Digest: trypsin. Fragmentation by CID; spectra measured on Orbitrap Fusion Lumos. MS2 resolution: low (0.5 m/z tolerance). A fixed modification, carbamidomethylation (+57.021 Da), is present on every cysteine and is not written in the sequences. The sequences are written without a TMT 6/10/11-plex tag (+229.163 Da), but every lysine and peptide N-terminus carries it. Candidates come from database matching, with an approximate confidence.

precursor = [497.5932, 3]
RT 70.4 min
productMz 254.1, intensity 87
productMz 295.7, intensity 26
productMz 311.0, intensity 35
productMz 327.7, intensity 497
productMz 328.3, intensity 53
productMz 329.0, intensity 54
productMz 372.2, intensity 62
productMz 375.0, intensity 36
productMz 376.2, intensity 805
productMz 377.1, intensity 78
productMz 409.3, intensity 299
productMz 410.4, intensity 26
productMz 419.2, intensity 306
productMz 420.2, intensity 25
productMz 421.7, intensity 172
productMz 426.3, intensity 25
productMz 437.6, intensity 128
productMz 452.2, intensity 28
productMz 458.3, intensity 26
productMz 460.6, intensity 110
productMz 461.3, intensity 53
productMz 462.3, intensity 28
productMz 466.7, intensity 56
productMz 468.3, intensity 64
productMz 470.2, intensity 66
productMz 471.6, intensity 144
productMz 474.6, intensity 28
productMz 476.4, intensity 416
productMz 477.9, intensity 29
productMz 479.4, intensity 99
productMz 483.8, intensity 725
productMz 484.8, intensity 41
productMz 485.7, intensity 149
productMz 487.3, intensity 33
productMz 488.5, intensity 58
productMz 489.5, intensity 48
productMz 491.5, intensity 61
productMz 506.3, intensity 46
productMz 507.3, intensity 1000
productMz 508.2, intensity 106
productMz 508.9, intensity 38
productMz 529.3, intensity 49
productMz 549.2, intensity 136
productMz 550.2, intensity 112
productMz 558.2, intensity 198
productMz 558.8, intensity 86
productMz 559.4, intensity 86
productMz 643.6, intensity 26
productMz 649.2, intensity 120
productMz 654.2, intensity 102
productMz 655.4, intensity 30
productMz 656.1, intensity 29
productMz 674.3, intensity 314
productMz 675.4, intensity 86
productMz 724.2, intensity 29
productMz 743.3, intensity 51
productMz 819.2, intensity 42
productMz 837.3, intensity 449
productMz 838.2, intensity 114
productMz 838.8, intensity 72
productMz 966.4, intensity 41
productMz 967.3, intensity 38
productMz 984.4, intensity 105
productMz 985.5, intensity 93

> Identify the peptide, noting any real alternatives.
* DLTDYM(ox)MK (very strong, 98%)

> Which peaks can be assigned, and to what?
254.1 → y2^2
327.7 → y3^2
376.2 → y1
377.1 → y1 13C
409.3 → y4^2
419.2 → b5^2
458.3 → b2
466.7 → y5^2
483.8 → b6-18^2
507.3 → y2
508.2 → y2 13C
549.2 → b7-18^2
558.2 → b7^2
559.4 → b3
654.2 → y3
674.3 → b4
675.4 → b4 13C
837.3 → b5
838.2 → b5 13C
966.4 → b6-18
984.4 → b6

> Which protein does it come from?
Actin (C5HIF6), residues 155 to 162; the same sequence is also encoded elsewhere (other genes: 2).